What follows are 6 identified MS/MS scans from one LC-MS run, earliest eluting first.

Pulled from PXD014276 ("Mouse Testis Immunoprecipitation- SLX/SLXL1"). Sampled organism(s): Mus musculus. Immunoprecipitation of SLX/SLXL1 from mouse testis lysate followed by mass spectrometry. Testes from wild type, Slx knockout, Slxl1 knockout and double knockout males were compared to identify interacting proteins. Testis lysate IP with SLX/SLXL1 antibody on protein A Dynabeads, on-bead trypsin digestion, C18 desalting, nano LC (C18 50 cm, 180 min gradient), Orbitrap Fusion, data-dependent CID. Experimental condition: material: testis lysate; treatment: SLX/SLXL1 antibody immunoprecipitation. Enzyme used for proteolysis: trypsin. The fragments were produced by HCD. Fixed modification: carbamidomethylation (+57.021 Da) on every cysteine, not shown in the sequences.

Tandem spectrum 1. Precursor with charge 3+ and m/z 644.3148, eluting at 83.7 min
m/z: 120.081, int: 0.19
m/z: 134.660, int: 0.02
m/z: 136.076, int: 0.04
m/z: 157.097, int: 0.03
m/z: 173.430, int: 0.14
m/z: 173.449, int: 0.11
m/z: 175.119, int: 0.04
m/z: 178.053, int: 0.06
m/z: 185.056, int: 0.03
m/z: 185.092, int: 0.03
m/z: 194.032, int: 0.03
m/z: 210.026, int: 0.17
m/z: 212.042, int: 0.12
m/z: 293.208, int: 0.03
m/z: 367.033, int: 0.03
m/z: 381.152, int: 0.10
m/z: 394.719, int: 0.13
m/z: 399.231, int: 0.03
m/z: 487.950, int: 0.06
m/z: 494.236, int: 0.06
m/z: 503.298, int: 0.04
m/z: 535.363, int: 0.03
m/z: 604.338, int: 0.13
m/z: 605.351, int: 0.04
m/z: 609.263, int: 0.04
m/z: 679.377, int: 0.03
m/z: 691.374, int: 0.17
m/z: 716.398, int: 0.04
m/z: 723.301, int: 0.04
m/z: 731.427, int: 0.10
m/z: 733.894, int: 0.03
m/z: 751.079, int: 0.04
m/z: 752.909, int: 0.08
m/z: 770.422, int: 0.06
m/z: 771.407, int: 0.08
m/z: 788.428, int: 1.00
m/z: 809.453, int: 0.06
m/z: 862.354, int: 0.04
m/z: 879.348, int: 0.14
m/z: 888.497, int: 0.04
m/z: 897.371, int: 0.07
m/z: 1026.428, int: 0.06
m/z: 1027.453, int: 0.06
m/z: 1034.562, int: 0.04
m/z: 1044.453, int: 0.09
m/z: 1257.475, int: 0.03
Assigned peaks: 175.119 y1 +R; 503.298 y4 +SLQ; 604.338 y5 +T; 691.374 y6 +S; 788.428 y7 +P; 394.719 y7++; 1034.562 y9 +FV; 381.152 b3 +DQH; 494.236 b4 +L; 609.263 b5 +N[+0.9840]; 723.301 b6 +N; 897.371 b8 +SS; 399.231 y3-NH3; 770.422 y7-H2O; 771.407 y7-NH3; 1026.428 b9-H2O; 157.097 int(PS-CO); 185.092 int(PS); 120.081 imm(F)
First choice: DQHLN[+0.9840]NSSFVPSTSLQR
Assignment confidence: 0.90
Other contenders: DQHLNN[+0.9840]SSFVPSTSLQR (prob. 0.10)
The doubt is over which residue is modified.
Matched intensity: 58%; Measured neutral mass: 1929.923 Da; Residues the ladder does not order: D1-H3, F9-V10, S14-Q16

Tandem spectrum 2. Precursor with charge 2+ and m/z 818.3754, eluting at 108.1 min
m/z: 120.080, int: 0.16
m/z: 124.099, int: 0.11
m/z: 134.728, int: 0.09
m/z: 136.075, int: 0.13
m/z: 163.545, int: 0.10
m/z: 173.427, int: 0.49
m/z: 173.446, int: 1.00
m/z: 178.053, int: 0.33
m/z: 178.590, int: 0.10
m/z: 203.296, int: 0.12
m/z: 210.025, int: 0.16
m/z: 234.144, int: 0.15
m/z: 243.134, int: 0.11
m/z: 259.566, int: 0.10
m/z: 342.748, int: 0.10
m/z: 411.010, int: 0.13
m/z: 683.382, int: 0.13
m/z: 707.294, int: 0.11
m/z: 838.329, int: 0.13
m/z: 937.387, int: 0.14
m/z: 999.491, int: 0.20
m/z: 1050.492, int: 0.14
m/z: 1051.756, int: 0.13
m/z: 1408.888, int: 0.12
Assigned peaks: 234.144 y2 +SK; 707.294 y6; 838.329 y7 +M; 937.387 y8 +V; 1050.492 y9 +L; 243.134 b2 +LE
First choice: LEDDILVMDDQN[+0.9840]SK
Assignment confidence: 0.85
Other contenders: LEDDILVMDDQ[+0.9840]NSK (prob. 0.05)
The doubt is over which residue is modified.
Matched intensity: 17%; Measured neutral mass: 1634.736 Da; Residues the ladder does not order: L1-E2, D3-I5, D9-N12, S13-K14

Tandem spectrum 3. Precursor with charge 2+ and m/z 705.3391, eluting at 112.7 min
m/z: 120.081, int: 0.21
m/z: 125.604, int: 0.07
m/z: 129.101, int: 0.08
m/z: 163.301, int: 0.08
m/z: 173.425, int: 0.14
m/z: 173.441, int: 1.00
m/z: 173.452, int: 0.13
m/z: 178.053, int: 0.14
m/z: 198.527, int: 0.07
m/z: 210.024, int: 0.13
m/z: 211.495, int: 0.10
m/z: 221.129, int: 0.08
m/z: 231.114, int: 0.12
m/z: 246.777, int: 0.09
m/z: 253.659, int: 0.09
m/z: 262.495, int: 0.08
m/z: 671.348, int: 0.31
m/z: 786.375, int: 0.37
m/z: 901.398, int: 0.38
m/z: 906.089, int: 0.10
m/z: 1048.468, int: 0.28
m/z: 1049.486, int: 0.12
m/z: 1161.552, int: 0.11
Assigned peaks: 671.348 y6; 786.375 y7 +N[+0.9840]; 901.398 y8 +D; 1048.468 y9 +F; 1161.552 y10 +I; 231.114 b2-H2O; 221.129 a2; 120.081 imm(F)
First choice: FTIFDN[+0.9840]GVNPER
Assignment confidence: 0.90
Matched intensity: 43%; Measured neutral mass: 1408.664 Da; Residues the ladder does not order: F1-T2, G7-R12

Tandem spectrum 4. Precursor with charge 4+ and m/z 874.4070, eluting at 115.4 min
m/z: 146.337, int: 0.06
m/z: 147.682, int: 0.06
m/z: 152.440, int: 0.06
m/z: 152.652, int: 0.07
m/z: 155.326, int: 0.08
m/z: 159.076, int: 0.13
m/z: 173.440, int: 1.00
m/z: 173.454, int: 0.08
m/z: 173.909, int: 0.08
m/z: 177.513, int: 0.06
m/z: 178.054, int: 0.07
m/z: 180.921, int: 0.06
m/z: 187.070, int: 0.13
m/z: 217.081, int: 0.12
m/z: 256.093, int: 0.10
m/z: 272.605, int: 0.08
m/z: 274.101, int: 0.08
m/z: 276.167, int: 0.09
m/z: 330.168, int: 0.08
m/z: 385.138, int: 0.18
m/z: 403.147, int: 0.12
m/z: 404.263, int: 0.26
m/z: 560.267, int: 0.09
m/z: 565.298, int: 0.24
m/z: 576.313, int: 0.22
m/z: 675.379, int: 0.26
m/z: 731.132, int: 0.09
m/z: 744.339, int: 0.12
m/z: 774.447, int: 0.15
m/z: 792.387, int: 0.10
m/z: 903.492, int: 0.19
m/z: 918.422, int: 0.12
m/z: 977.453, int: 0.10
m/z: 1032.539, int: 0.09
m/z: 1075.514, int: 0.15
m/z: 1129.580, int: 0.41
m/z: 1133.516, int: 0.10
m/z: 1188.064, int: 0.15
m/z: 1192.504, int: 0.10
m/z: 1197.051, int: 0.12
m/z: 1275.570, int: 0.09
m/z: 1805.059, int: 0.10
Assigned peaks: 404.263 y3 +TRK; 576.313 y5 +GD; 675.379 y6 +V; 774.447 y7 +V; 903.492 y8 +E; 1032.539 y9 +E; 1129.580 y10 +P; 565.298 y10++; 977.453 y18++; 1075.514 y20++ +PV; 187.070 b2 +N[+0.9840]A; 274.101 b3 +S; 403.147 b4 +E; 744.339 b7 +LDL; 918.422 y17-NH3++; 1188.064 y22-NH3++; 256.093 b3-H2O; 385.138 b4-H2O; 159.076 a2; 217.081 int(SE); 330.168 int(SEL)
First choice: N[+0.9840]ASELDLMEVQNPVTHDDGNANPEEVVGDTRK
Assignment confidence: 0.90
Matched intensity: 57%; Measured neutral mass: 3493.599 Da; Residues the ladder does not order: N1-A2, L5-L7, M8-N12, P13-V14, T15-N22, G28-D29, T30-K32

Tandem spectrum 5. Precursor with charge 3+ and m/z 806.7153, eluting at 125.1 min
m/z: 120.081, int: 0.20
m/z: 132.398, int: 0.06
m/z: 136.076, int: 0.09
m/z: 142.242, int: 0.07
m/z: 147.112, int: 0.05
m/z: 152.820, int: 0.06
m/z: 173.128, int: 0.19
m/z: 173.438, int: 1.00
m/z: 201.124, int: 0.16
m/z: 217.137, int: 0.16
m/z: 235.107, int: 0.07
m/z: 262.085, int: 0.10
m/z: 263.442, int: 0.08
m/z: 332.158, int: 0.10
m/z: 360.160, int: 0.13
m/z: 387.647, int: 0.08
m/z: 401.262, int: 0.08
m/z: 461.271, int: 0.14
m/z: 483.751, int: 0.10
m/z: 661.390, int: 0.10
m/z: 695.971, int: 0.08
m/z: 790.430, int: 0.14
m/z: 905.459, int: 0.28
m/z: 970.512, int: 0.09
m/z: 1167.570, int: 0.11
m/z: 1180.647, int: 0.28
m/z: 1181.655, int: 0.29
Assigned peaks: 147.112 y1 +K; 461.271 y4 +NSL; 661.390 y6 +SL; 790.430 y7 +E; 905.459 y8 +D; 1167.570 y10 +DF; 201.124 b2 +TV; 332.158 b3 +M; 173.128 a2; 120.081 imm(F)
First choice: TVMITCVSPSSSDFDESLNSLK picked at isotope +1
Assignment confidence: 0.90
Matched intensity: 34%; Measured neutral mass: 2417.124 Da (M+1 peak); Residues the ladder does not order: T1-V2, I4-S12, D13-F14, S17-L18, N19-L21

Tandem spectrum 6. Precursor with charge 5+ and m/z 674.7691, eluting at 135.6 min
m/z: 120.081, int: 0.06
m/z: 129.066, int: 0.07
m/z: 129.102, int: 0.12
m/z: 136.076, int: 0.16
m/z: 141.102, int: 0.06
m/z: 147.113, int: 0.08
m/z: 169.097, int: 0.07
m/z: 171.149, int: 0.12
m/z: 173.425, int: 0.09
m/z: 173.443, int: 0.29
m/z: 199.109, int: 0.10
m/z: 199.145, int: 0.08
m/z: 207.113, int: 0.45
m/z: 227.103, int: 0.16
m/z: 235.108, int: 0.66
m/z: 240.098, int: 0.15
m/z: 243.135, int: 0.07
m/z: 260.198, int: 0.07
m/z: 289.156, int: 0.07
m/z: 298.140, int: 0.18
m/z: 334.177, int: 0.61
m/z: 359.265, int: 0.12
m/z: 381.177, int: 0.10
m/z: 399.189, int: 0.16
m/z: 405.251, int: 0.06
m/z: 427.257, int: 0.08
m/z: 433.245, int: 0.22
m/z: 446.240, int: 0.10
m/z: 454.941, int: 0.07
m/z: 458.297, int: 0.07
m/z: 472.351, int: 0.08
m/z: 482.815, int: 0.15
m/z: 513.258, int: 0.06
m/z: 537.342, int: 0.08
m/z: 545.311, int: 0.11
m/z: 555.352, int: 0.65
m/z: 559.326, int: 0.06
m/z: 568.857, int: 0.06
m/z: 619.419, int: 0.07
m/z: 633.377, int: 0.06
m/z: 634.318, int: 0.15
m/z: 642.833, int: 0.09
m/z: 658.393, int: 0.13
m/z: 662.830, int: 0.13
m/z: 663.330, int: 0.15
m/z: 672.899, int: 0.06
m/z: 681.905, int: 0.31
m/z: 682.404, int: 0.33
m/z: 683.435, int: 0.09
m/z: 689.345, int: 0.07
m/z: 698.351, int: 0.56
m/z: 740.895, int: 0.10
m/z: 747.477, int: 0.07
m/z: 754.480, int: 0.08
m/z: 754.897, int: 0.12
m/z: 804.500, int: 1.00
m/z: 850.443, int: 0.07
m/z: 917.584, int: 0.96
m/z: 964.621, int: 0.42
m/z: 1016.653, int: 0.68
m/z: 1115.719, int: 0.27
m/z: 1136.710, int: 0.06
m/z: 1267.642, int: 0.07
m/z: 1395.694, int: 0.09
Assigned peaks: 147.113 y1 +K; 458.297 y4 +PLT; 555.352 y5 +P; 754.480 y7 +AK; 964.621 y9 +PL; 482.815 y9++; 1136.710 y11 +AT; 568.857 y11++; 633.377 y12++ +E; 681.905 y13++ +P; 454.941 y13+++; 169.097 b2 +AP; 513.258 b9++; 1267.642 b11 +LE; 634.318 b11++; 1395.694 b12 +Q; 698.351 b12++; 754.897 b13++ +I; 129.102 y1-H2O; 537.342 y5-H2O; 672.899 y13-H2O++; 689.345 b12-H2O++; 141.102 a2; 298.140 int(PEA); 399.189 int(PEAT); 120.081 imm(F); 682.404 y13++ isotope
First choice: APFTEITQHLEQILEQQPEATPLAKPPLTK picked at isotope +1
Assignment confidence: 0.90
Matched intensity: 35%; Measured neutral mass: 3368.809 Da (M+1 peak); Residues the ladder does not order: A1-P2, F3-H9, L10-E11, L14-Q17, A20-T21, P22-L23, A24-K25, P27-T29